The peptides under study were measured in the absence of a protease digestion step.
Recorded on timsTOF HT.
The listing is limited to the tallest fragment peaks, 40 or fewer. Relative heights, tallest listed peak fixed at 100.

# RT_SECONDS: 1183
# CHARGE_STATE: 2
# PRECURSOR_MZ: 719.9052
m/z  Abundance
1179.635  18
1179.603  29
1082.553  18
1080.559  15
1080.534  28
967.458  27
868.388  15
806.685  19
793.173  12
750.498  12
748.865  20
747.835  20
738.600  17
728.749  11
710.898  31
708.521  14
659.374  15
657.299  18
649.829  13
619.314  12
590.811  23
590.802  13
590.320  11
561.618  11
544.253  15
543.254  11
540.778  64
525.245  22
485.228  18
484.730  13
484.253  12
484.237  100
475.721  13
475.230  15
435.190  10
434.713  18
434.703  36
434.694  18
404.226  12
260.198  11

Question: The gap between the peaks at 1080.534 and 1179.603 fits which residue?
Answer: The gap amounts to 99.069; the matching residue is valine (V) at residue mass 99.068.

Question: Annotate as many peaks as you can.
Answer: 260.198 -> y2 | 543.254 -> b5 | 657.299 -> b6 | 868.388 -> b8 | 434.703 -> b8^2 | 967.458 -> b9 | 484.237 -> b9^2 | 1080.534 -> b10 | 540.778 -> b10^2 | 1179.603 -> b11 | 590.320 -> b11^2 | 525.245 -> b5-H2O | 475.230 -> b9-H2O^2 | 475.721 -> b9-NH3^2 | 710.898 -> parent-H2O^2

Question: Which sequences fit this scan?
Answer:
1) RPSSDNPNVLVLK (confidence 99%)

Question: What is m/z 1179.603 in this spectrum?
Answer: Ion b11 is the peak at m/z 1179.603: the first 11 residues (RPSSDNPNVLV), charge 1+.

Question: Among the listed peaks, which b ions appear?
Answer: b5, b6, b8, b9, b10 and b11.

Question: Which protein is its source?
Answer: Solute carrier family 25 member 16 (Slc25a16, Q8C0K5), residues 227 to 239.